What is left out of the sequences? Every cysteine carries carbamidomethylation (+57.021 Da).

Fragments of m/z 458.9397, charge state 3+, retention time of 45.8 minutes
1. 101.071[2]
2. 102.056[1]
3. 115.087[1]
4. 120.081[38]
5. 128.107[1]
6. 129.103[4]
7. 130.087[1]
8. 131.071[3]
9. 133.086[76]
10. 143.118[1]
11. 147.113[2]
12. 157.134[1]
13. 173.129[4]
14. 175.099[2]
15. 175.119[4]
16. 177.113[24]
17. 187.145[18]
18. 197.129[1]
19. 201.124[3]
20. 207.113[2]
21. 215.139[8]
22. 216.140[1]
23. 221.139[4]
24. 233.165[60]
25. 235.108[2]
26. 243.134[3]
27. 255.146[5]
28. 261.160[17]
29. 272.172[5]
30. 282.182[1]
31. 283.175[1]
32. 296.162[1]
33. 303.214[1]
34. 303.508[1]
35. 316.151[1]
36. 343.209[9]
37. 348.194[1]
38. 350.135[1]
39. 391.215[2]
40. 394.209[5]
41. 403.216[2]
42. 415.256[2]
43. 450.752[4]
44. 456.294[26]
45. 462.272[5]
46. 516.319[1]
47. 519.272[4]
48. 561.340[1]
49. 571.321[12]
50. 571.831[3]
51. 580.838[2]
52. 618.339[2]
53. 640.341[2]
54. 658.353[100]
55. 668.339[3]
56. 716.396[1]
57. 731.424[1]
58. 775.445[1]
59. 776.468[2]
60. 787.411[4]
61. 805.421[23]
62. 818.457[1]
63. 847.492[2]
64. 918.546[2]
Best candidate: TIEIAASKVPAFK 0.99
Theoretical neutral mass: 1373.7919 Da; Measured neutral mass: 1373.797 Da; Order taken from the database: T1-I2, S7-K8, P10-F12
Ions assigned: 102.056: immonium E | 120.081: immonium F | 129.103: y1-H2O | 130.087: y1-NH3 | 147.113: y1 | 187.145: a2 | 197.129: b2-H2O | 215.139: b2 | 348.194: y3-NH3 | 462.272: y4 | 516.319: y10²⁺ | 561.340: y5 | 571.831: y11-H2O²⁺ | 580.838: y11²⁺ | 776.468: y7 | 918.546: y9

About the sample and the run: Sample organism: Cohnella sp. Sample conditions: strain: 56 VKM B-36720; genome: JAZDQE000000000; material: culture supernatant (secretome); extract: in-gel tryptic digest. The protein sample was treated with trypsin for digestion. Acquired on Q Exactive HF with HCD.